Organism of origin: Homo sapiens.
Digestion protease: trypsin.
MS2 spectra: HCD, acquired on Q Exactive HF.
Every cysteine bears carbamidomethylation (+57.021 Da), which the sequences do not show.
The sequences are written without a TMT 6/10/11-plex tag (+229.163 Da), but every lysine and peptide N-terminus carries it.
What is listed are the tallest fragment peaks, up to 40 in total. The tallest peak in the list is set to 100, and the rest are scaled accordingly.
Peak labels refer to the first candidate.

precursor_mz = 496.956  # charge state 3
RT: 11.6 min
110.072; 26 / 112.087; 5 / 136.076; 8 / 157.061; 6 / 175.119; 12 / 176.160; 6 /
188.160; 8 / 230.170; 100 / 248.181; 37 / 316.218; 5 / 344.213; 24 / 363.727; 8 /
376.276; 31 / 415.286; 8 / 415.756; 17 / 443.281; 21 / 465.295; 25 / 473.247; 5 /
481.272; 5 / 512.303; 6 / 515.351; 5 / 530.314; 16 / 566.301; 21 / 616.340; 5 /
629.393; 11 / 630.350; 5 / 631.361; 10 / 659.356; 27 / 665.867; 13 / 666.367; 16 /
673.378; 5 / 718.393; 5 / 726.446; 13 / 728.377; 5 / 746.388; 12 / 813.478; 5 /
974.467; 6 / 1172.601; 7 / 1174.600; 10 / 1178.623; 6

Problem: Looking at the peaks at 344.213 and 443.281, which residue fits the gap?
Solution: gap=99.068; residue=valine (V); residue mass=99.068

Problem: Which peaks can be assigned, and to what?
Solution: y1 = 376.276, y5++ = 415.756, b1 = 344.213, b2 = 443.281, b3 = 530.314, b4 = 659.356, b5 = 746.388, y2-NH3 = 515.351, y3-NH3 = 629.393, y4-NH3 = 726.446, y4-NH3++ = 363.727, y5-NH3 = 813.478, b3-H2O = 512.303, b5-H2O = 728.377, a1 = 316.218, a2 = 415.286, a4 = 631.361, a5 = 718.393, R-NH3 immonium = 112.087, whole tag = 230.170

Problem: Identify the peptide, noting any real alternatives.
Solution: NVSESPNRK, 99%

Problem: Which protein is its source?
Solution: Peptidyl-prolyl cis-trans isomerase G (PPIG, Q13427), residues 411 to 419.

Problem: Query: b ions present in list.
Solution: b1, b2, b3, b4 and b5.